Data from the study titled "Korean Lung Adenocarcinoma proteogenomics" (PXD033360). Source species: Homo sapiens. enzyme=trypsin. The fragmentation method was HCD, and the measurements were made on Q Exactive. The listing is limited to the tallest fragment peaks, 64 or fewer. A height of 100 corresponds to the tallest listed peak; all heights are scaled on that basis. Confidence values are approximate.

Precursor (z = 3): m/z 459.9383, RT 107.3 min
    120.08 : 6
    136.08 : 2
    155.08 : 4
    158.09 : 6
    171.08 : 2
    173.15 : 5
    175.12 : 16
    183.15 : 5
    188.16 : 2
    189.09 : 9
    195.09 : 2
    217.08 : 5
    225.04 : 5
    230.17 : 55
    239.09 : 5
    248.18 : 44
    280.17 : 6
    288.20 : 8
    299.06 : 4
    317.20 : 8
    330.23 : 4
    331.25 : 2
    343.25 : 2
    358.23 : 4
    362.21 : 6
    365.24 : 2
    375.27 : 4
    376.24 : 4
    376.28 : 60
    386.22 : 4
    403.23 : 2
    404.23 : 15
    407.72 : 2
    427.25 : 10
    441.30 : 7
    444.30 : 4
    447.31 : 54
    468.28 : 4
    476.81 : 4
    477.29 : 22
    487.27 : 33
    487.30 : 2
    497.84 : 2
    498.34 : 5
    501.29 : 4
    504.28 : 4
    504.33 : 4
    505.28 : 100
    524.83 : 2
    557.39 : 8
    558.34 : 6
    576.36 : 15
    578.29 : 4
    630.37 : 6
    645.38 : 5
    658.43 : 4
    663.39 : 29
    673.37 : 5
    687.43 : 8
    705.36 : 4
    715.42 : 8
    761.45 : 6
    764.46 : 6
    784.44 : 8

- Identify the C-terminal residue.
  Lysine, written K.

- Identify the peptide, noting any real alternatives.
  (+229.16)-SSTPLSEAK(+229.16)
Reliability: confident

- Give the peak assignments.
  171.08 -> ST-H2O internal; 189.09 -> ST internal; 217.08 -> SE internal; 230.17 -> intact tag; 280.17 -> y3-NH3^2; 317.20 -> b1; 376.24 -> a2; 376.28 -> y1; 386.22 -> b2-H2O; 404.23 -> b2; 447.31 -> y2; 477.29 -> a3; 487.27 -> b3-H2O; 505.28 -> b3; 558.34 -> y3-H2O; 576.36 -> y3; 645.38 -> y4-H2O; 663.39 -> y4; 687.43 -> a5; 715.42 -> b5; 784.44 -> b6-H2O

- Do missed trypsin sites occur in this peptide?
  The peptide contains none.